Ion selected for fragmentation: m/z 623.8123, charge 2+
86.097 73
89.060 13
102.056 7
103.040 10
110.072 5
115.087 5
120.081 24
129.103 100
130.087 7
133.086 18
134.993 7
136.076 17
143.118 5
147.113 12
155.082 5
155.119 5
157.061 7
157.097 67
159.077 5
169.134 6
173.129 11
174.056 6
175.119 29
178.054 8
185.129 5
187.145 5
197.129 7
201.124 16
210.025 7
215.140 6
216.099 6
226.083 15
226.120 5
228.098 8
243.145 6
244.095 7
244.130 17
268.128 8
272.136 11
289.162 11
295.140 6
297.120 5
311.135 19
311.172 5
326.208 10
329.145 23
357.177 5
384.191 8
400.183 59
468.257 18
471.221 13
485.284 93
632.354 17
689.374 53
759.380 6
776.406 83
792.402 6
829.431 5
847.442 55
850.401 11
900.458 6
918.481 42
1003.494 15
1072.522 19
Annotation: none
Suggested sequence: no peptide assigned
Measured neutral mass: 1245.610 Da

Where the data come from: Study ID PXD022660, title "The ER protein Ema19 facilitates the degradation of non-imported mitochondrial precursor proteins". Species in the dataset: Chlamydomonas reinhardtii and Saccharomyces cerevisiae. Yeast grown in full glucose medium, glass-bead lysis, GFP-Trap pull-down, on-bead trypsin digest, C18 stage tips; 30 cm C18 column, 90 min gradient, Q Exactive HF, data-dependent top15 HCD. Experimental condition: material: cell lysate; medium: full medium with 2% glucose; extract: GFP-Trap co-immunoprecipitation, on-bead tryptic digest. enzyme=trypsin. MS instrument: Q Exactive HF. The software merged each recognised isotope cluster into one peak at charge 1.